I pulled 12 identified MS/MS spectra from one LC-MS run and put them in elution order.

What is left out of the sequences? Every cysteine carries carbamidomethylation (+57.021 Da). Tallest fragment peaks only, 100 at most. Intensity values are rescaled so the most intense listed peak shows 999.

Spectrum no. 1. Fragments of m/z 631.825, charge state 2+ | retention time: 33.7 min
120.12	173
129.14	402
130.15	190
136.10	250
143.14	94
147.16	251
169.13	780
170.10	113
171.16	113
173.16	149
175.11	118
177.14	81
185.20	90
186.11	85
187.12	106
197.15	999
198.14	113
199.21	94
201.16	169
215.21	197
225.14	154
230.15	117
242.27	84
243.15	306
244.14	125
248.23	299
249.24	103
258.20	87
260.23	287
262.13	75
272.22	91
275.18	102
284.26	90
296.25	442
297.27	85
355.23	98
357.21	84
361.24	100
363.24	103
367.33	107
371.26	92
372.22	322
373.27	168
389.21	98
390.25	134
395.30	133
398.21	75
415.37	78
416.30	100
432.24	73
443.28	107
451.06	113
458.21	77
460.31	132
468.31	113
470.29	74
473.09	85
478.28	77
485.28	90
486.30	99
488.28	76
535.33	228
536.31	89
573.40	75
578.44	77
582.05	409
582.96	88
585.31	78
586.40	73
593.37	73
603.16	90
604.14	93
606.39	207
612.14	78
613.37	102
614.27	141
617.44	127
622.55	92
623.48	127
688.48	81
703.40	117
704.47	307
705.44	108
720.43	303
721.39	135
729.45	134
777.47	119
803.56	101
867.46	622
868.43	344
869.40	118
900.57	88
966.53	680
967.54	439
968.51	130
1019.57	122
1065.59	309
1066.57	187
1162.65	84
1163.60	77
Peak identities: 147.16 is y1 | 248.23 is y2 | 363.24 is y3 | 478.28 is y4 | 535.33 is y5 | 606.39 is y6 | 720.43 is y7 | 867.46 is y8 | 966.53 is y9 | 1065.59 is y10 | 1162.65 is y11 | 582.05 is y11²⁺ | 197.15 is b2 | 296.25 is b3 | 395.30 is b4 | 129.14 is y1-H2O | 460.31 is y4-H2O | 703.40 is y7-NH3 | 169.13 is a2 | 367.33 is a4 | 622.55 is p-H2O²⁺ | 120.12 is imm F | 536.31 is y5 isotope | 721.39 is y7 isotope | 868.43 is y8 isotope | 967.54 is y9 isotope | 1066.57 is y10 isotope | 1163.60 is y11 isotope
Best match: VPVVFNAGDDTK picked at isotope +1
Estimated confidence: very strong, 99%
Calculated monoisotopic mass: 1260.6350 Da
Intensity explained: 49%
Bonds covered: 11 of 11

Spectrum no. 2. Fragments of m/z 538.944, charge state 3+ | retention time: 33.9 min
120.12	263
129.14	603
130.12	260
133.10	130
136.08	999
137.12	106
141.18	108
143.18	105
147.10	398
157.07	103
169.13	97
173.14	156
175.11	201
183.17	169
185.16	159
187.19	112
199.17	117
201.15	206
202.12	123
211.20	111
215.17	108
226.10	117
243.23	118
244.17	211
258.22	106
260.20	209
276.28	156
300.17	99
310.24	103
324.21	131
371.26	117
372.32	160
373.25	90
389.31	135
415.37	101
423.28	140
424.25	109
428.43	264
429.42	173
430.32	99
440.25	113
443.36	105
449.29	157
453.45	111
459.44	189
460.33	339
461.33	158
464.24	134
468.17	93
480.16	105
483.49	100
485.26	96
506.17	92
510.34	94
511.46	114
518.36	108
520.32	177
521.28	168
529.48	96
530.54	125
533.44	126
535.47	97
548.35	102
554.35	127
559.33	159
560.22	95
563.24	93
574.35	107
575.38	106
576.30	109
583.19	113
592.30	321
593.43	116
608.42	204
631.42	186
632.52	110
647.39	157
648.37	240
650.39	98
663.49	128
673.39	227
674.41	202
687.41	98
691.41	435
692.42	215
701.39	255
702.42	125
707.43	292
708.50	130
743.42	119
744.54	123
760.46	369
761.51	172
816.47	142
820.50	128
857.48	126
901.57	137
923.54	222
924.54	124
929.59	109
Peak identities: 147.10 is y1 | 260.20 is y2 | 389.31 is y3 | 460.33 is y4 | 559.33 is y5 | 673.39 is y6 | 760.46 is y7 | 923.54 is y8 | 592.30 is b5 | 691.41 is b6 | 129.14 is y1-H2O | 371.26 is y3-H2O | 226.10 is b2-NH3 | 215.17 is a2 | 243.23 is b2 or y2-NH3 | 743.42 is y13²⁺ or y7-NH3 | 136.08 is imm Y | 593.43 is b5 isotope | 692.42 is b6 isotope | 761.51 is y7 isotope | 924.54 is y8 isotope
Best match: KNEYGVYSNVAELK picked at isotope +1
Estimated confidence: very strong, 99%
Calculated monoisotopic mass: 1612.8097 Da
Intensity explained: 34%
Bonds covered: 9 of 13

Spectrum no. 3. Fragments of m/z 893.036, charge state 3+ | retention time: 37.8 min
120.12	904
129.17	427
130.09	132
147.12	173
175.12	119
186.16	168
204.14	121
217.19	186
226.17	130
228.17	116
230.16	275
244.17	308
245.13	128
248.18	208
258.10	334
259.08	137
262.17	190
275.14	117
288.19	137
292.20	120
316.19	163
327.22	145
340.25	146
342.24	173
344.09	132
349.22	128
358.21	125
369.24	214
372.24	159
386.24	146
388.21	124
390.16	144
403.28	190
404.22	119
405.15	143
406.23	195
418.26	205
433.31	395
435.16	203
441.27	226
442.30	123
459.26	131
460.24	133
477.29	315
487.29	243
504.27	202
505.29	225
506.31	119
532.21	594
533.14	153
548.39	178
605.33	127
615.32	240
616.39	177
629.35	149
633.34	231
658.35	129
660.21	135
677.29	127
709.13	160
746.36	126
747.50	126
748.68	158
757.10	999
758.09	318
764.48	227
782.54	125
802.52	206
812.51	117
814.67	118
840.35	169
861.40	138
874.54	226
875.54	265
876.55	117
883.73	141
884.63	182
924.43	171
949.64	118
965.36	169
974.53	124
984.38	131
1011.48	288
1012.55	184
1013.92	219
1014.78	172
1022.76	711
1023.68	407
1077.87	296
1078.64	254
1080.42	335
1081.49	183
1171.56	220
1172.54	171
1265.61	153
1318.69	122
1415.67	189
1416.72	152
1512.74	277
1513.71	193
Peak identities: 147.12 is y1 | 248.18 is y2 | 433.31 is y4 | 217.19 is y4²⁺ | 548.39 is y5 | 677.29 is y6 | 764.48 is y7 | 924.43 is y8 | 1011.48 is y9 | 1171.56 is y10 | 1318.69 is y11 | 1415.67 is y12 | 1512.74 is y13 | 757.10 is y13²⁺ | 1022.76 is y17²⁺ | 262.17 is b3 | 349.22 is b4 | 406.23 is b5 | 505.29 is b6 | 633.34 is b7 | 1265.61 is b23²⁺ | 129.17 is y1-H2O | 230.16 is y2-H2O | 746.36 is y7-H2O | 244.17 is b3-H2O | 388.21 is b5-H2O | 487.29 is b6-H2O | 615.32 is b7-H2O | 477.29 is a6 | 605.33 is a7 | 120.12 is imm F | 1012.55 is y9 isotope | 1172.54 is y10 isotope | 1416.72 is y12 isotope | 1513.71 is y13 isotope
Best match: GGFSGVQPCCNPPFCSCSEDGKTK picked at isotope +1
Estimated confidence: strong, 95%
Calculated monoisotopic mass: 2675.0873 Da
Intensity explained: 45%
Bonds covered: 17 of 23

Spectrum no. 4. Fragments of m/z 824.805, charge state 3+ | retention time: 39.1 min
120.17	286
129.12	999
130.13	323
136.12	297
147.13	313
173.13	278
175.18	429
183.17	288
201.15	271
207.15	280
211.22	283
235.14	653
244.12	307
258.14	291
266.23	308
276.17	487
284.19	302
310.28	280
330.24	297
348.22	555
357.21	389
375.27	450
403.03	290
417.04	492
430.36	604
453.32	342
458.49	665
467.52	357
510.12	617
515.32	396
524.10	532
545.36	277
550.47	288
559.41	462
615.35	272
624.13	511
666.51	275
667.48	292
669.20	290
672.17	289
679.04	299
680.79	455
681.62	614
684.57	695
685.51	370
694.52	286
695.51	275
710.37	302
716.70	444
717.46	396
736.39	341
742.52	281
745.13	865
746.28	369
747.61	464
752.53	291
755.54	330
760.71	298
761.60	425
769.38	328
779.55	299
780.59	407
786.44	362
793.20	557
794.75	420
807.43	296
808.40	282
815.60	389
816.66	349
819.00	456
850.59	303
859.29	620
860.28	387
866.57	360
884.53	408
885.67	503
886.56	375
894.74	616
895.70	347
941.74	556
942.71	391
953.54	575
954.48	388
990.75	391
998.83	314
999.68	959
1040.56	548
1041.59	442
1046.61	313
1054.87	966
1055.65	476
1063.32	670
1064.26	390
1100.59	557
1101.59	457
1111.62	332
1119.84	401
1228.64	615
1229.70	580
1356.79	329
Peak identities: 147.13 is y1 | 276.17 is y2 | 375.27 is y3 | 684.57 is y6 | 755.54 is y7 | 884.53 is y8 | 1040.56 is y10 | 1111.62 is y11 | 201.15 is b2 | 357.21 is b3 | 467.52 is b8²⁺ | 1046.61 is b9 | 559.41 is b10²⁺ | 624.13 is b11²⁺ | 680.79 is b12²⁺ | 716.70 is b13²⁺ | 745.13 is b14²⁺ | 794.75 is b15²⁺ | 859.29 is b16²⁺ | 894.74 is b17²⁺ | 999.68 is b19²⁺ | 129.12 is y1-H2O | 258.14 is y2-H2O | 666.51 is y6-H2O | 183.17 is b2-H2O | 672.17 is b12-H2O²⁺ | 173.13 is a2 | 615.35 is b11-NH3²⁺ or b11-H2O²⁺ | 667.48 is y6-NH3 or a6 | 669.20 is y13-H2O²⁺ or y13-NH3²⁺ | 685.51 is y6 isotope | 1041.59 is y10 isotope
Best match: SLRKPLHTIAENAGVEAPLVVEK picked at isotope +1
Estimated confidence: very strong, 99%
Calculated monoisotopic mass: 2470.3908 Da
Intensity explained: 34%
Bonds covered: 16 of 22

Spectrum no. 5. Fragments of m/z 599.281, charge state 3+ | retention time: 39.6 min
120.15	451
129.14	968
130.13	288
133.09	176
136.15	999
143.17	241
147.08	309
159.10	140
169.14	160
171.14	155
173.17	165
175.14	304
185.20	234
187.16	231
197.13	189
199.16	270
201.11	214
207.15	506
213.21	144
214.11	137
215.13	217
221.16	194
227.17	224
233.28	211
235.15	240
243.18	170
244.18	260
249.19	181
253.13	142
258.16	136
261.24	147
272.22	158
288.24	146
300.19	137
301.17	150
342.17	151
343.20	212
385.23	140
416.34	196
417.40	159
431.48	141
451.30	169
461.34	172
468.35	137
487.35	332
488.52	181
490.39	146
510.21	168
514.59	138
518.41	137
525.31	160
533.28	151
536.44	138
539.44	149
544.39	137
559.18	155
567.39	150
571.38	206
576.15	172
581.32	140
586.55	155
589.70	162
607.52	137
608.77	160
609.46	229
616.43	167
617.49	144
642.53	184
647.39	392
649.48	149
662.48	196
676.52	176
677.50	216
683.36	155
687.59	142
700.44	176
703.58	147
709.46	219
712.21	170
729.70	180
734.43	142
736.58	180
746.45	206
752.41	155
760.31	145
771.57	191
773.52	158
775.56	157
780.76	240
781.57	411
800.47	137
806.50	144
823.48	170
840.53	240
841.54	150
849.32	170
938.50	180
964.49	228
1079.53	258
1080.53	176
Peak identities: 175.14 is y1 | 416.34 is y4 | 487.35 is y5 | 647.39 is y6 | 746.45 is y7 | 964.49 is y9 | 1079.53 is y10 | 608.77 is y11²⁺ | 752.41 is y14²⁺ | 235.15 is b2 | 525.31 is b10²⁺ | 775.56 is b15²⁺ | 207.15 is a2 | 136.15 is imm Y | 1080.53 is y10 isotope
Best match: AYGSSIHDSMVCAGLAR picked at isotope +1
Estimated confidence: very strong, 99%
Calculated monoisotopic mass: 1793.8189 Da
Intensity explained: 22%
Bonds covered: 11 of 16

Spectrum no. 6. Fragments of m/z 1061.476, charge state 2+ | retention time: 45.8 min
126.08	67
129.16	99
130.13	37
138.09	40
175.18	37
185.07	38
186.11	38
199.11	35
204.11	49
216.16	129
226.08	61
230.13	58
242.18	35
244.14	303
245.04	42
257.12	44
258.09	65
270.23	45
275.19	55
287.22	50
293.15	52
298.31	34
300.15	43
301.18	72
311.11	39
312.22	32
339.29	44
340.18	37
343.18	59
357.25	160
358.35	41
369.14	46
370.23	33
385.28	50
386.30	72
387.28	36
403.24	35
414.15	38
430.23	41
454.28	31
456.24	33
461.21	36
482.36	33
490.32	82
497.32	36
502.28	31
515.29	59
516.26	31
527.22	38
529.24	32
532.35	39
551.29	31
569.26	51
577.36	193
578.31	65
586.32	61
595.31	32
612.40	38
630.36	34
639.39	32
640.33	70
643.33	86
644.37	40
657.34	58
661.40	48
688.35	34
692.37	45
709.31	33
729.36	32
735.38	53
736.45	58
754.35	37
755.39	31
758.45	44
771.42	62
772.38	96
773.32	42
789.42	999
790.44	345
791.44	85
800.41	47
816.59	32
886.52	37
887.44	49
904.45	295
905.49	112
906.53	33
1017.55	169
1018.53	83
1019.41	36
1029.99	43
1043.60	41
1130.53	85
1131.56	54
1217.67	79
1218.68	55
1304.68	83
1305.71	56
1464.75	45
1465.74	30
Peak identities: 275.19 is y2 | 403.24 is y3 | 490.32 is y4 | 577.36 is y5 | 692.37 is y6 | 789.42 is y7 | 1017.55 is y9 | 1130.53 is y10 | 1304.68 is y12 | 1464.75 is y13 | 244.14 is b2 | 357.25 is b3 | 586.32 is b5 | 657.34 is b6 | 129.16 is y1-H2O | 385.28 is y3-H2O | 386.30 is y3-NH3 | 771.42 is y7-H2O | 772.38 is y7-NH3 | 226.08 is b2-H2O | 339.29 is b3-H2O | 454.28 is b4-NH3 | 569.26 is b5-NH3 | 639.39 is b6-H2O | 640.33 is b6-NH3 | 800.41 is b7-NH3 | 216.16 is a2 | 904.45 is b8 or y8 | 358.35 is b3 isotope | 578.31 is y5 isotope | 773.32 is y7-NH3 isotope | 790.44 is y7 isotope | 1018.53 is y9 isotope | 1131.56 is y10 isotope | 1305.71 is y12 isotope | 1465.74 is y13 isotope
Best match: NEINDACSSLLDPDSSQQK picked at isotope +1
Estimated confidence: very strong, 99%
Calculated monoisotopic mass: 2119.9328 Da
Intensity explained: 60%
Bonds covered: 13 of 18

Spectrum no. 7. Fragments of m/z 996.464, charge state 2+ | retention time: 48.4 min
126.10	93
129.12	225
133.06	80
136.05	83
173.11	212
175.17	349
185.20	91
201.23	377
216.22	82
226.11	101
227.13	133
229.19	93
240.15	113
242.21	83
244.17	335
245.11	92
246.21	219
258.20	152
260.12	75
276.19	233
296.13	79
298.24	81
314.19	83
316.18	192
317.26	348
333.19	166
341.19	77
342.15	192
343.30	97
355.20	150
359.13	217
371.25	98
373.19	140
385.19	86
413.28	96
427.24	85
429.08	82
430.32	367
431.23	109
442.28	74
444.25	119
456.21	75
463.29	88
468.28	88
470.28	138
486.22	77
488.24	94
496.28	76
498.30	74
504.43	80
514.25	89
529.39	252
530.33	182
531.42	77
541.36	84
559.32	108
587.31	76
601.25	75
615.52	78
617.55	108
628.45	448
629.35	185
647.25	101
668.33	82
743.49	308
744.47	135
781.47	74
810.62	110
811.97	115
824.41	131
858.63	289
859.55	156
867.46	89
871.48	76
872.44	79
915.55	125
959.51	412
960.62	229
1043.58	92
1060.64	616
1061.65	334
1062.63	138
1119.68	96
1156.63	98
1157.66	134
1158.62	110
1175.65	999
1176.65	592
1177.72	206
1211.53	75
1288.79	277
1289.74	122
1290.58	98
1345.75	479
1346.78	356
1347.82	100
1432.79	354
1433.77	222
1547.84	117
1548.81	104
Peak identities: 175.17 is y1 | 246.21 is y2 | 317.26 is y3 | 430.32 is y4 | 529.39 is y5 | 628.45 is y6 | 743.49 is y7 | 858.63 is y8 | 959.51 is y9 | 1060.64 is y10 | 1175.65 is y11 | 1288.79 is y12 | 1345.75 is y13 | 1432.79 is y14 | 1547.84 is y15 | 201.23 is b2 | 316.18 is b3 | 444.25 is b4 | 559.32 is b5 | 229.19 is y2-NH3 | 413.28 is y4-NH3 | 1043.58 is y10-NH3 | 1157.66 is y11-H2O | 298.24 is b3-H2O | 427.24 is b4-NH3 | 173.11 is a2 | 431.23 is y4 isotope | 744.47 is y7 isotope | 859.55 is y8 isotope | 1061.65 is y10 isotope | 1176.65 is y11 isotope | 1289.74 is y12 isotope | 1346.78 is y13 isotope | 1433.77 is y14 isotope | 1548.81 is y15 isotope
Best match: AEDQDSGLDTTDDVVLAAR picked at isotope +1
Estimated confidence: very strong, 99%
Calculated monoisotopic mass: 1989.9127 Da
Intensity explained: 56%
Bonds covered: 17 of 18

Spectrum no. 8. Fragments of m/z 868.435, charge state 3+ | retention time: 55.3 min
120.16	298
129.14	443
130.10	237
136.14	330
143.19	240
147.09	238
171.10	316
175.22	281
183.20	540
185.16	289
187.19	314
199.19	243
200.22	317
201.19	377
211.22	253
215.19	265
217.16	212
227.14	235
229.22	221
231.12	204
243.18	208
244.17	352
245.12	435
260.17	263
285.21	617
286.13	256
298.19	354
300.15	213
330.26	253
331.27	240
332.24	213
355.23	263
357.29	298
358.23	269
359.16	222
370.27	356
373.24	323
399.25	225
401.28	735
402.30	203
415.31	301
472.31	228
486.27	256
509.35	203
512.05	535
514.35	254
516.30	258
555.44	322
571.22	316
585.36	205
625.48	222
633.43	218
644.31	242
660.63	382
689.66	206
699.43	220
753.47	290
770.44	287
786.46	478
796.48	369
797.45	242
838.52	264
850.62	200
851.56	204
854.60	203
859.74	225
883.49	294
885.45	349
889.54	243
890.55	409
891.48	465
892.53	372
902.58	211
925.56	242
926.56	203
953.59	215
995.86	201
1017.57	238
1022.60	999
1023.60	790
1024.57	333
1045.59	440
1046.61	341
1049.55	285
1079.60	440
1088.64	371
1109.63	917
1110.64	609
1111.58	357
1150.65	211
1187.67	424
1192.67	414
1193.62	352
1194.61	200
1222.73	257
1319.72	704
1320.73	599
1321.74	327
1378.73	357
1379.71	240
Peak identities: 147.09 is y1 | 633.43 is y5 | 796.48 is y6 | 925.56 is y7 | 1022.60 is y8 | 512.05 is y8²⁺ | 1109.63 is y9 | 555.44 is y9²⁺ | 1222.73 is y10 | 1319.72 is y11 | 660.63 is y11²⁺ | 171.10 is b2 | 285.21 is b3 | 770.44 is b7 | 883.49 is b8 | 1049.55 is b19²⁺ | 129.14 is y1-H2O | 1150.65 is y20-H2O²⁺ | 509.35 is b5-H2O | 1079.60 is b10-H2O | 143.19 is a2 | 753.47 is y13²⁺ or b7-NH3 | 136.14 is imm Y | 797.45 is y6 isotope | 1023.60 is y8 isotope | 1110.64 is y9 isotope | 1320.73 is y11 isotope
Best match: LGNIEDQLVDDAPISPEYQETKK picked at isotope +1
Estimated confidence: very strong, 99%
Calculated monoisotopic mass: 2601.2810 Da
Intensity explained: 35%
Bonds covered: 13 of 22

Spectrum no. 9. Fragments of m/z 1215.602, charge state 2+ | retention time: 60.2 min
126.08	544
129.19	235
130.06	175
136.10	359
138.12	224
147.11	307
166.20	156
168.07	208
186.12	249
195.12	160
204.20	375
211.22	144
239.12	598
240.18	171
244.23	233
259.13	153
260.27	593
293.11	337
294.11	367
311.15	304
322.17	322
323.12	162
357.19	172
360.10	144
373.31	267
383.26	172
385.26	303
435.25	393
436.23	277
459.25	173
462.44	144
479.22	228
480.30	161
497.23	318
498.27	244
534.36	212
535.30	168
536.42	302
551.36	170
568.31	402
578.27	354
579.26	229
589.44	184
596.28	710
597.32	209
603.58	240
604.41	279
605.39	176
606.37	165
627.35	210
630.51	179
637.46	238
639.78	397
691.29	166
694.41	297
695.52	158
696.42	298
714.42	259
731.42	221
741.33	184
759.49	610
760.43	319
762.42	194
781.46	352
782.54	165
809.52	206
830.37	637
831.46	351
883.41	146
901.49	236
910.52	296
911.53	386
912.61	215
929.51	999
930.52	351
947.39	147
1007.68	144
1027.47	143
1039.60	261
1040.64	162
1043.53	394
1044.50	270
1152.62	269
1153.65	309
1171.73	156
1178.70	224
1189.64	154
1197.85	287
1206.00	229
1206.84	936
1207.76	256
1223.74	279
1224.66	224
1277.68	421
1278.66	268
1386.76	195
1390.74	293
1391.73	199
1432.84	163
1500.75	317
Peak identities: 147.11 is y1 | 260.27 is y2 | 373.31 is y3 | 536.42 is y4 | 637.46 is y5 | 694.41 is y6 | 781.46 is y7 | 910.52 is y8 | 1039.60 is y9 | 1152.62 is y10 | 1223.74 is y11 | 1386.76 is y12 | 1500.75 is y13 | 239.12 is b2 | 383.26 is b4 | 497.23 is b5 | 596.28 is b6 | 759.49 is b7 | 830.37 is b8 | 929.51 is b9 | 1043.53 is b10 | 1277.68 is b12 | 1390.74 is b13 | 129.19 is y1-H2O | 479.22 is b5-H2O | 578.27 is b6-H2O | 741.33 is b7-H2O | 911.53 is b9-H2O | 1189.64 is b11-NH3 | 211.22 is a2 | 568.31 is a6 | 731.42 is a7 | 901.49 is a9 | 1206.00 is p-H2O²⁺ | 136.10 is imm Y | 597.32 is b6 isotope | 695.52 is y6 isotope | 760.43 is b7 isotope | 782.54 is y7 isotope | 831.46 is b8 isotope | 912.61 is b9-H2O isotope | 930.52 is b9 isotope | 1040.64 is y9 isotope | 1044.50 is b10 isotope | 1224.66 is y11 isotope | 1278.66 is b12 isotope | 1391.73 is b13 isotope
Best match: HTGSNVYAVNYALEESGTYILK picked at isotope +1
Estimated confidence: very strong, 99%
Calculated monoisotopic mass: 2428.1911 Da
Intensity explained: 54%
Bonds covered: 19 of 21

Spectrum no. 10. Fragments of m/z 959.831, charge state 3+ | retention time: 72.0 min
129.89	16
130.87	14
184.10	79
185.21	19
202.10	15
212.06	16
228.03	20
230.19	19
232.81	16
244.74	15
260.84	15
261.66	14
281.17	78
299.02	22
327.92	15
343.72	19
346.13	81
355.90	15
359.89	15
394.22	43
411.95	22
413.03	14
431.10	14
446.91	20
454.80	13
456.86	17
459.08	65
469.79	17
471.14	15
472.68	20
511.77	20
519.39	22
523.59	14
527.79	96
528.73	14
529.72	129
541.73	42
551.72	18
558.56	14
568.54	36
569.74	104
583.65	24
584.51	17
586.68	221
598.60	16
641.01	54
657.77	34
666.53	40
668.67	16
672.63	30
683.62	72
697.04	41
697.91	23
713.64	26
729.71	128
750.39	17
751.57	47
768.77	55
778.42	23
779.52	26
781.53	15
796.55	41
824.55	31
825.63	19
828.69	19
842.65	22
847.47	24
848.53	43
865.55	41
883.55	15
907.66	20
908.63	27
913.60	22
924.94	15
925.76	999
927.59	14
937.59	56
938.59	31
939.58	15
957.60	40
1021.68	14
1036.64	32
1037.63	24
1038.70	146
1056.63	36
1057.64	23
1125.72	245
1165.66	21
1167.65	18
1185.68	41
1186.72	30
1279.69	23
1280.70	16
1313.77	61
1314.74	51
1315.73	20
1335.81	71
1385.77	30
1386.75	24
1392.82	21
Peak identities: 713.64 is y7 | 842.65 is y8 | 957.60 is y9 | 1056.63 is y10 | 1185.68 is y11 | 1385.77 is y13 | 937.59 is b9 | 1036.64 is b10 | 1165.66 is b11 | 1279.69 is b12 | 1392.82 is b13 | 697.04 is b13²⁺ | 1038.70 is y10-H2O | 394.22 is b4-H2O | 938.59 is b9 isotope | 1037.63 is b10 isotope | 1057.64 is y10 isotope | 1186.72 is y11 isotope | 1280.70 is b12 isotope | 1386.75 is y13 isotope
Best match: KPEGDAPEIVENLVSIEVDEGEPAVLK picked at isotope +1
Estimated confidence: very strong, 98%
Calculated monoisotopic mass: 2875.4702 Da
Intensity explained: 16%
Bonds covered: 11 of 26

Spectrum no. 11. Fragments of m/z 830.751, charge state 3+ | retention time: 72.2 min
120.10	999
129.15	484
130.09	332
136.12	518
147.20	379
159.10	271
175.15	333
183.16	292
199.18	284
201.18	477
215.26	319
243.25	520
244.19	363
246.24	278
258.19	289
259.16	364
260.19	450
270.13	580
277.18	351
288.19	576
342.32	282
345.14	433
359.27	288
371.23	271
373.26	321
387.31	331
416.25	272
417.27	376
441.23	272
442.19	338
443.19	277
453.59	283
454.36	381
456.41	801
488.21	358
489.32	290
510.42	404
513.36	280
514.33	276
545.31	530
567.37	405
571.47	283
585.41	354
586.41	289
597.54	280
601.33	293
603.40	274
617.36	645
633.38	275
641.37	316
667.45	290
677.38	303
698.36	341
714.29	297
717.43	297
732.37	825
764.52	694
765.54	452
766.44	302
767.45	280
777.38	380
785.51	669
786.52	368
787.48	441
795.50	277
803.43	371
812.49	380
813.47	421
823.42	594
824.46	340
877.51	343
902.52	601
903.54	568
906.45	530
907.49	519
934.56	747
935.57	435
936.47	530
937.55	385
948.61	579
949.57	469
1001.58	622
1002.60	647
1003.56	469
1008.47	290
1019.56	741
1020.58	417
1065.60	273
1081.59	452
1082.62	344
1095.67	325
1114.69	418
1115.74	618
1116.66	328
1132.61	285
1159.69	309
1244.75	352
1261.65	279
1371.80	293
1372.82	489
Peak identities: 147.20 is y1 | 246.24 is y2 | 359.27 is y3 | 677.38 is y6 | 764.52 is y7 | 877.51 is y8 | 934.56 is y9 | 1081.59 is y10 | 777.38 is b8 | 906.45 is b9 | 1019.56 is b10 | 1132.61 is b11 | 1261.65 is b12 | 129.15 is y1-H2O | 342.32 is y3-NH3 | 441.23 is a5 | 120.10 is imm F | 935.57 is y9 isotope | 1020.58 is b10 isotope | 1082.62 is y10 isotope
Best match: VPQSGPPNELLEM[+15.9949]FGISASCIVK picked at isotope +1
Estimated confidence: very strong, 99%
Calculated monoisotopic mass: 2488.2342 Da
Intensity explained: 22%
Bonds covered: 13 of 22

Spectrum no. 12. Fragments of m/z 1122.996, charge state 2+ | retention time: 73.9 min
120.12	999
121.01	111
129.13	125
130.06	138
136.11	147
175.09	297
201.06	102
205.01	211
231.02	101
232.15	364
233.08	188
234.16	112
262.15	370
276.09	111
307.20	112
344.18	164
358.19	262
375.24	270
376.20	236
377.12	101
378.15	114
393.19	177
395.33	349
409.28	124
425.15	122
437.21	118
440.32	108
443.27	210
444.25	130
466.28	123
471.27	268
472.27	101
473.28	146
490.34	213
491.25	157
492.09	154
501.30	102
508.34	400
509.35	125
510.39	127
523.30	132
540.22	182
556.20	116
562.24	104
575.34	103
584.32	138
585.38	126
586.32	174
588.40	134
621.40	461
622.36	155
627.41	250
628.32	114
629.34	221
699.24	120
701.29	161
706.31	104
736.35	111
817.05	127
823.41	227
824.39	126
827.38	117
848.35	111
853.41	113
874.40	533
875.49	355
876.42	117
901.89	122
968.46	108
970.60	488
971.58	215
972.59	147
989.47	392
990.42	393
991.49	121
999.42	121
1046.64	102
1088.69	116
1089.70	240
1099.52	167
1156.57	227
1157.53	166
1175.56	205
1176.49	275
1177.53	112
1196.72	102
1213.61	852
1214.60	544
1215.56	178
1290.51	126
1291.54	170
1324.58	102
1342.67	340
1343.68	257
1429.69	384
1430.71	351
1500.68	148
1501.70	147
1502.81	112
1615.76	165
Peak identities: 175.09 is y1 | 232.15 is y2 | 395.33 is y3 | 508.34 is y4 | 621.40 is y5 | 736.35 is y6 | 823.41 is y7 | 970.60 is y8 | 1099.52 is y9 | 1156.57 is y10 | 1213.61 is y11 | 1342.67 is y12 | 1429.69 is y13 | 1500.68 is y14 | 1615.76 is y15 | 205.01 is b2 | 466.28 is b4 | 629.34 is b5 | 490.34 is y4-H2O | 874.40 is a8 | 120.12 is imm F | 136.11 is imm Y | 509.35 is y4 isotope | 622.36 is y5 isotope | 824.39 is y7 isotope | 971.58 is y8 isotope | 1157.53 is y10 isotope | 1214.60 is y11 isotope | 1343.68 is y12 isotope | 1430.71 is y13 isotope | 1501.70 is y14 isotope
Best match: GFFNYDASEGGEFSDILYGR picked at isotope +1
Estimated confidence: very strong, 99%
Calculated monoisotopic mass: 2242.9807 Da
Intensity explained: 47%
Bonds covered: 17 of 19

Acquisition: The sample is from Exaiptasia diaphana. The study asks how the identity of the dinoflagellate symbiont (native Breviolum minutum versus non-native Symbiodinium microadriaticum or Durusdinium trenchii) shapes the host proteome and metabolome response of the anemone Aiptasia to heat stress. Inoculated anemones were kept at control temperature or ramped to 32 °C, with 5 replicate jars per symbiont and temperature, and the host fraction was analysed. enzyme=trypsin. The instrument was Orbitrap Fusion Lumos, and the fragmentation method was HCD. Fragment m/z values are accurate only to about 0.5.